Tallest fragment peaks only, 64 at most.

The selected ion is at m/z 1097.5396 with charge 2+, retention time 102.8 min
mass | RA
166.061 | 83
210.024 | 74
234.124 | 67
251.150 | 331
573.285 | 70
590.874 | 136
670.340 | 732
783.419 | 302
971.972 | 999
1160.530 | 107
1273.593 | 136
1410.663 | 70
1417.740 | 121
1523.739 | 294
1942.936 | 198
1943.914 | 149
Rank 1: IHPGDAADKNLYDLPPEEAK at M+1 [60%]
Assignments:
b(2)+	251.150
y(5)+	573.285
y(6)+	670.340
y(7)+	783.419
y(18)++	971.972
b(13)+	1410.663
b(14)+	1523.739
y(18)+	1942.936

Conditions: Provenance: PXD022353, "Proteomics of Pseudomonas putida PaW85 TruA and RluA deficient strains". This sample is of Pseudomonas putida KT2440 origin. Sample conditions: strain: PaW85 (KT2440 isogenic); material: whole cells; genotype: rluA deletion; medium: M9 glucose + casamino acids; time: mid-log phase. Digestion protease: trypsin. MS instrument: LTQ Orbitrap XL.